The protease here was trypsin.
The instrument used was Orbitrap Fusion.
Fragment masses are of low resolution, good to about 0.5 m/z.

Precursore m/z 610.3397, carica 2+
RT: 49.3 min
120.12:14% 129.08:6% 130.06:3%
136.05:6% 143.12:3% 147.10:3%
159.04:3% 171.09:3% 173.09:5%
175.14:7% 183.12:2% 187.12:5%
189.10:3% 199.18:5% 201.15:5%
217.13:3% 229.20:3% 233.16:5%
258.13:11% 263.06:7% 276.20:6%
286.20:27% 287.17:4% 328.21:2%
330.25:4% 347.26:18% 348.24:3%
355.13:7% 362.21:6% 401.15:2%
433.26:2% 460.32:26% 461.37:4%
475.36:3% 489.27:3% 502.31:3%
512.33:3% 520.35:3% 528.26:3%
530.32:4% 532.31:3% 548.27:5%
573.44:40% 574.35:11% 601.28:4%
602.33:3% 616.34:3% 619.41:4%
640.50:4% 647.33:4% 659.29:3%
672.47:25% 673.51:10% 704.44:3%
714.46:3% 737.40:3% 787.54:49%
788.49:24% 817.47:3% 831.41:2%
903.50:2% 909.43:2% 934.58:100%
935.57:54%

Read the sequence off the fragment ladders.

A neutral mass of 1218.665 Da follows from the precursor at m/z 610.3397 with charge 2+.

From a start of water plus a proton (19.018), the y ions read from the C-terminal end:
y1 175.14: +156.12 = R
y2 276.20: +101.06 = T
y3 347.26: +71.06 = A
y4 460.32: +113.06 = L/I
y5 573.44: +113.12 = L/I
y6 672.47: +99.03 = V
y7 787.54: +115.07 = D
y8 934.58: +147.04 = F
Step from the last y ion to MH+: 285.09 = a gap consistent with E + R, or V + W

The b series goes from the N-terminus, and its starting value is a proton (1.007):
b2 173.09: +172.08 = a gap consistent with A + T, or D + G
b3 286.20: +113.11 = L/I
b4 433.26: +147.06 = F
b5 548.27: +115.01 = D
b6 647.33: +99.06 = V

Sequence with mass gaps: (172.08 Da)LFDVLLATR. L stands for leucine or isoleucine, which have the same mass.

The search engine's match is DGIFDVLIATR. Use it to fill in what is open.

Gap 172.08 -> DG (172.048)
Peptide mass: 1218.661 Da (calculated).

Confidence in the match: secure
Peak annotations: y1 (175.14); y2 (276.20); y3 (347.26); y4 (460.32); y5 (573.44); y6 (672.47); y7 (787.54); y8 (934.58); b2 (173.09); b3 (286.20); b4 (433.26); b5 (548.27); b6 (647.33); y3-NH3 (330.25); b5-H2O (530.32); a3 or y2-H2O (258.13); immonium F (120.12); y4 iso1 (461.37); y5 iso1 (574.35); y6 iso1 (673.51); y7 iso1 (788.49); y8 iso1 (935.57)